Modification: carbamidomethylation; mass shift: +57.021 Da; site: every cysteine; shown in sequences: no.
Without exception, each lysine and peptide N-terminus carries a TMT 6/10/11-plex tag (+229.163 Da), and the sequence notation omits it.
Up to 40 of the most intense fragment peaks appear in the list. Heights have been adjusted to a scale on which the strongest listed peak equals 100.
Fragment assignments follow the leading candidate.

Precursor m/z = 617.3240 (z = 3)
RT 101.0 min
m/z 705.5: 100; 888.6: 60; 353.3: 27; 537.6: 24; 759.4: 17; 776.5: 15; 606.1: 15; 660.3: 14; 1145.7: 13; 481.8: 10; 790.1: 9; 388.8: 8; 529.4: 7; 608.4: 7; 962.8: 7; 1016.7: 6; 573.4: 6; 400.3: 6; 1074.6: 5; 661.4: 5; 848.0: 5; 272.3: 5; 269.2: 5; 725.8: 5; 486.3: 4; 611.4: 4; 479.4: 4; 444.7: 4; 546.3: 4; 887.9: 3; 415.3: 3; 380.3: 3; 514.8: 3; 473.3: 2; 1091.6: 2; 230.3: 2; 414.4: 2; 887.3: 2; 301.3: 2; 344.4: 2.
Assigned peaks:
y(2) +PR	272.3
y(3) +Q	400.3
y(4)++ +H	269.2
y(5) +A	608.4
y(6) +P	705.5
y(6)++	353.3
y(7) +A	776.5
y(7)++	388.8
y(8)++ +W	481.8
y(9) +E	1091.6
y(9)++	546.3
b(2) +IA	414.4
b(3) +D	529.4
b(4) +M	660.3
b(5) +V	759.4
b(6) +E	888.6
b(7) +W	1074.6
b(8) +A	1145.7
b(8)++	573.4
b(12)++	790.1
y(4) or y(9)-H2O++	537.6
Top hit: IADMVEWAPAHQPR
Probability: 0.99
Lower-ranked matches: none
Mods: only the fixed ones
Mass error: -0.3 ppm
Bonds covered: 11 of 13
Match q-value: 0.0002
Taxon: Paratrimastix pyriformis

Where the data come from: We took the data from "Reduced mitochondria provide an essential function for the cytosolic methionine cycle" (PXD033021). The analysed material came from Paratrimastix pyriformis. Experimental condition: material: cells; tmt channels: differential centrifugation subcellular fractions (LOPIT). Proteins were proteolysed with trypsin. Instrument used: Orbitrap Fusion. Fragmentation used: CID. Low-resolution MS/MS; allow 0.5 m/z on fragment masses.